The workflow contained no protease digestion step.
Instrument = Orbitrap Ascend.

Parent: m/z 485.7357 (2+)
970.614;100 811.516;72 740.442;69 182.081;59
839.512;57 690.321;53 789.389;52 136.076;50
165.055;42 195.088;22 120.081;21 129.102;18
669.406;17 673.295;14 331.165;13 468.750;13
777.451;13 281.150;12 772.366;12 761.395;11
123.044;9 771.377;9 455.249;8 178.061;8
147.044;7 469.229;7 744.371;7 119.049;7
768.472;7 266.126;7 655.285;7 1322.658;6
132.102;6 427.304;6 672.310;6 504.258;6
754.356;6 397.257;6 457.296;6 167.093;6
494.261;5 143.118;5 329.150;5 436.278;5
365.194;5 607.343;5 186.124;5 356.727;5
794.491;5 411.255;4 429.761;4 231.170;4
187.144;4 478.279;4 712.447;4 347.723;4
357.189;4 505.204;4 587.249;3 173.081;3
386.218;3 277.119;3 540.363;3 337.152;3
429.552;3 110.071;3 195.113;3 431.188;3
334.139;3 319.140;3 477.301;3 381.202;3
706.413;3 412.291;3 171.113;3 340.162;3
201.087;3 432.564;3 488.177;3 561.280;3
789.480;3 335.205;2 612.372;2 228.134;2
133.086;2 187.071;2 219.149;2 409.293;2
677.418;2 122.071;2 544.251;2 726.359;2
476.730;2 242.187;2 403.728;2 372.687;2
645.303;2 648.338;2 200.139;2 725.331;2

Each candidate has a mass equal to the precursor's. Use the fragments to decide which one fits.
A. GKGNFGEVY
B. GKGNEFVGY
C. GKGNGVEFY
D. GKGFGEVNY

Answer: A
Matching the b and y ions to the spectrum gives 8 for A, 4 for B, 5 for C and 3 for D.

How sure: confident
Peak identities: F immonium (120.081) | Y immonium (136.076) | y1 (182.081) | b2 (186.124) | y2 (281.150) | int. GNF (319.140) | int. FGE (334.139) | b7-NH3 2+ (337.152) | b4-NH3 (340.162) | b4 (357.189) | p-H2O 2+ (476.730) | b5 (504.258) | b6-NH3 (544.251) | b6 (561.280) | b7-H2O (672.310) | b7-NH3 (673.295) | b7 (690.321) | a8 (761.395) | b8-H2O (771.377) | b8-NH3 (772.366) | b8 (789.389)
Probably mixed in: GHAVLKAEF (2+), giving b2 (195.088) | b3 (266.126) | b4 (365.194) | b5 (478.279) | y4 (494.261) | y5 (607.343) | y6 (706.413) | y7 (777.451)